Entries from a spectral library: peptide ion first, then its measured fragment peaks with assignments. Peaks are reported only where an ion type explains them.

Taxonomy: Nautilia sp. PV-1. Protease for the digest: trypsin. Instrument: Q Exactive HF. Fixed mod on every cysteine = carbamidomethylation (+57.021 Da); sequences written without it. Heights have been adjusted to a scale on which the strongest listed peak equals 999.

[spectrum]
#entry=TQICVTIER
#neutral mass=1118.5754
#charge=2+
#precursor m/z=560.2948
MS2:
175.119  194 (y(1))
212.103  51 (b(2)-18)
230.113  977 (b(2))
343.196  47 (b(3))
518.292  309 (y(4))
617.360  353 (y(5))
777.390  965 (y(6))
890.474  999 (y(7))
1001.509  66 (y(8)-17)
ID confidence: very strong, 99%

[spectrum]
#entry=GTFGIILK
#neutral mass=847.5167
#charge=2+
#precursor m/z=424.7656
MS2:
120.081  999 (imm. F)
129.102  252 (y(1)-18)
130.086  167 (y(1)-17)
131.082  478 (a(2))
141.065  77 (b(2)-18)
143.118  27 (int(GI-28))
147.113  362 (y(1))
159.076  280 (b(2))
171.112  27 (int(GI))
177.102  19 (int(FG-28))
199.180  96 (int(II-28))
205.097  85 (int(FG))
227.175  76 (int(II))
242.186  70 (y(2)-18)
260.196  517 (y(2))
284.196  326 (int(GII))
288.134  70 (b(3)-18)
318.181  370 (int(FGI))
345.730  64 (y(6)^2+)
363.166  19 (b(4))
373.281  282 (y(3))
397.280  28 (int(GIIL))
415.759  79 (precursor-18^2+)
431.264  189 (int(FGII))
458.238  86 (b(5)-18)
486.364  93 (y(4))
543.385  732 (y(5))
571.323  69 (b(6)-18)
690.454  593 (y(6))
ID confidence: very strong, 99%

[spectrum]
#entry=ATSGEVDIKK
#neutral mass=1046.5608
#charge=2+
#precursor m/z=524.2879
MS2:
129.102  350 (y(1)-18)
130.086  79 (y(1)-17)
145.097  644 (a(2))
147.112  261 (y(1))
155.081  74 (b(2)-18)
173.092  284 (b(2))
242.112  68 (b(3)-18)
242.185  89 (int(IK))
274.102  89 (int(SGE))
275.207  131 (y(2))
388.291  271 (y(3))
438.244  140 (y(8)^2+)
503.317  219 (y(4))
602.384  290 (y(5))
731.429  96 (y(6))
788.447  388 (y(7))
875.481  999 (y(8))
ID confidence: very strong, 99%

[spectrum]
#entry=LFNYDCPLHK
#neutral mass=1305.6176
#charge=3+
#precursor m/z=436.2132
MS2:
110.071  147 (imm. H)
120.081  959 (imm. F)
129.102  109 (y(1)-18)
130.086  105 (y(1)-17)
133.043  102 (imm. C(cam))
136.076  999 (imm. Y)
147.113  138 (y(1))
233.164  325 (a(2))
261.159  60 (b(2))
262.118  117 (int(FN))
266.161  110 (y(2)-18)
284.172  175 (y(2))
375.202  35 (b(3))
458.205  35 (y(7)-17^2+)
494.307  184 (y(4))
654.338  171 (y(5))
769.369  228 (y(6))
932.425  133 (y(7))
ID confidence: very strong, 99%

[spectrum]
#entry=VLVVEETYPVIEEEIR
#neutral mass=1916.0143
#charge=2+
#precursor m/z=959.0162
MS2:
171.149  36 (int(VV-28))
175.119  37 (y(1))
185.165  206 (a(2))
199.144  37 (int(VV))
213.159  582 (b(2))
229.118  47 (int(VE))
288.203  45 (y(2))
312.228  444 (b(3))
328.186  35 (int(VVE))
358.160  49 (int(VEE))
441.269  97 (int(LVVE))
457.227  31 (int(VVEE))
546.287  40 (y(4))
675.331  36 (y(5))
752.419  33 (b(7)-18)
788.416  51 (y(6))
984.535  999 (y(8))
1147.592  359 (y(9))
1248.647  250 (y(10))
1377.687  193 (y(11))
1488.718  38 (y(12)-18)
1506.729  269 (y(12))
1605.798  133 (y(13))
1704.867  36 (y(14))
ID confidence: very strong, 99%

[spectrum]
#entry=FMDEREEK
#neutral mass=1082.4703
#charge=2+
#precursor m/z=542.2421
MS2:
120.081  999 (imm. F)
129.102  116 (y(1)-18)
130.086  77 (y(1)-17)
147.113  225 (y(1))
251.121  548 (a(2))
258.144  105 (y(2)-18)
468.707  216 (y(7)^2+)
690.340  434 (y(5))
787.361  111 (y(6)-18)
805.367  724 (y(6))
808.320  107 (b(6))
936.406  352 (y(7))
937.378  71 (b(7))
ID confidence: very strong, 99%